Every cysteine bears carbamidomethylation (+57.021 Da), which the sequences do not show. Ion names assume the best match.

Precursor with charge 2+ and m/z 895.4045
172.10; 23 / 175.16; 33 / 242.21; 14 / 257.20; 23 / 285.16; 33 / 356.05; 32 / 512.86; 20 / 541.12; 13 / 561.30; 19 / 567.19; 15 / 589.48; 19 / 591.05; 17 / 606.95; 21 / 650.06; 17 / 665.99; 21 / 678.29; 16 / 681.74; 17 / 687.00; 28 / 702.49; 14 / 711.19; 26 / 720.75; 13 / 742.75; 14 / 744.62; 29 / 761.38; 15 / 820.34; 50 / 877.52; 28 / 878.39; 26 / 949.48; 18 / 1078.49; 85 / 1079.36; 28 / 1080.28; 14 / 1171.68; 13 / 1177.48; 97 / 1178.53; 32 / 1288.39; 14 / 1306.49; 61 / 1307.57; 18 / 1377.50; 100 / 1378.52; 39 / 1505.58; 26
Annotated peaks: y1 +R (175.16) | y4 +EEQ (561.30) | y6 +MQ (820.34) | y7 +E (949.48) | y8 +E (1078.49) | y9 +V (1177.48) | y9 2+ (589.48) | y10 +E (1306.49) | y11 +A (1377.50) | y12 +Q (1505.58) | b2 +GN (172.10) | b3 +I (285.16) | a3 (257.20) | y8 iso1 (1079.36) | y9 iso1 (1178.53) | y10 iso1 (1307.57) | y11 iso1 (1378.52)
Proposed sequence: GNIQAEVEEMQEEQR (prob. 0.99)
Calculated mass: 1788.7948 Da
Precursor error: -0.2 ppm
Share of listed intensity explained: 62%
Bonds covered: 10 of 14
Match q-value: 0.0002
Protein match: Slc2a15b protein (slc2a15b, Q52KK7)
Precursor neutral mass: 1788.794 Da
Residues the ladder does not order: G1-N2, M10-Q11, E12-Q14

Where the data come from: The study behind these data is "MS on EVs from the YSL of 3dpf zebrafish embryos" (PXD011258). The sample comes from Danio rerio. Experimental condition: material: extracellular vesicles. enzyme=trypsin. The mass spectrometer used was LTQ Orbitrap, with HCD as the fragmentation method. MS2 resolution: low (0.5 m/z tolerance).